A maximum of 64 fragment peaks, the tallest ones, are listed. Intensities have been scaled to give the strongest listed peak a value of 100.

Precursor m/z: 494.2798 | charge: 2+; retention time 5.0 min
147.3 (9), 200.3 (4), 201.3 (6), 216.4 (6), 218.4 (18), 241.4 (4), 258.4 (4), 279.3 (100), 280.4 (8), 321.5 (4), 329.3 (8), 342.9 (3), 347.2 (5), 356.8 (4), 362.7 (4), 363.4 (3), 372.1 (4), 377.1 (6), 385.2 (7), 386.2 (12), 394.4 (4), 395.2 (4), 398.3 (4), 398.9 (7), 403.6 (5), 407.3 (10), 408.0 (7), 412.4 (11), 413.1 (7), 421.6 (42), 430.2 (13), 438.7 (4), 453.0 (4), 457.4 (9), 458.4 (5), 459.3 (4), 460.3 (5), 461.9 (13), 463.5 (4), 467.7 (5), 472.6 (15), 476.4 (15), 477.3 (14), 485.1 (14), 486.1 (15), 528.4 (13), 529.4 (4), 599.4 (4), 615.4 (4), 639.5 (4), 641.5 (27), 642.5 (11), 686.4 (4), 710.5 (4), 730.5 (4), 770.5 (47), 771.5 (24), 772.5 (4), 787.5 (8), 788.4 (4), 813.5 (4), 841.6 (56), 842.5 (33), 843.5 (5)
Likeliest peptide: TRKAALEAQ
Match confidence: 0.99
PTMs: none; Formula: C41H74N14O14; Theoretical neutral mass: 986.5509 Da; Peptide ends: one end was not made by the enzyme
Fragment assignments: y1 (147.3), y2 (218.4), b2 (258.4), y3-H2O (329.3), y3 (347.2), b3 (386.2), b8(2+) (421.6), b4 (457.4), y4 (460.3), b5 (528.4), b5 13C (529.4), b6 (641.5), b6 13C (642.5), y7 (730.5), b7 (770.5), b7 13C (771.5), b8 (841.6), b8 13C (842.5)

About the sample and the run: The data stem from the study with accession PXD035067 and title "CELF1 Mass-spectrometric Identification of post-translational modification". In terms of species, the sample is from Homo sapiens. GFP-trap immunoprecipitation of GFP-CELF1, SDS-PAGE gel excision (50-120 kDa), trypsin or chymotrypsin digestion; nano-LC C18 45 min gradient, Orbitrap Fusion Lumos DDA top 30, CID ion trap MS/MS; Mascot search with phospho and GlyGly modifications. Recorded for this sample: strain: MCF-10A; material: cells, GFP-CELF1 immunoprecipitate gel band; genotype: overexpression of GFP-tagged wild-type CELF1; extract: chymotrypsin digest. The protease used was chymotrypsin. Mass spectrometer Orbitrap Fusion Lumos, fragmentation CID. MS2 resolution: low (0.5 m/z tolerance).